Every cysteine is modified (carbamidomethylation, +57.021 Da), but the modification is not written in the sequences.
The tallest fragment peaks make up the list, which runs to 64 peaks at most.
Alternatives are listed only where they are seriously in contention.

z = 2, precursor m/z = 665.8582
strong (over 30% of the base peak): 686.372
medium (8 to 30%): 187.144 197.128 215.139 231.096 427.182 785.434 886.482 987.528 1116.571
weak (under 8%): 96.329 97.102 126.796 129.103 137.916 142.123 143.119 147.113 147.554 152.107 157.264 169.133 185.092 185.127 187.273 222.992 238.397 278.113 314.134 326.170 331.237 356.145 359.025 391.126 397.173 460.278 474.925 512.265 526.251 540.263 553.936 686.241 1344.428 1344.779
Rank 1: LTETTVPEEAIK 99%
Elemental formula: C58H99N13O22
Theoretical neutral mass: 1329.7028 Da
Matched intensity: 74%
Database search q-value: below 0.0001
Observed mass: 1329.702 Da
Order not shown by the fragments: L1-T2, P7-E8, A10-I11
Marked peaks: 147.113 = y1, 331.237 = y3, 460.278 = y4, 686.372 = y6, 785.434 = y7, 886.482 = y8, 987.528 = y9, 1116.571 = y10, 215.139 = b2, 129.103 = y1-H2O, 197.128 = b2-H2O, 326.170 = b3-H2O, 187.144 = a2, 185.127 = internal AI, 231.096 = internal TE, 356.145 = internal PEE, 427.182 = internal PEEA, 540.263 = internal PEEAI

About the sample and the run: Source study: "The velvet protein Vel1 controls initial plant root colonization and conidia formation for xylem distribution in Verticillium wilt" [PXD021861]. Species sampled: Verticillium dahliae JR2. Experimental condition: strain: JR2; material: mycelium; medium: potato dextrose medium; time: 72 h growth; extract: GFP-Trap affinity pull-down. Digestion protease: trypsin. The data come from Q Exactive HF. Where isotope peaks gave a fragment's charge, it was converted to its singly charged m/z.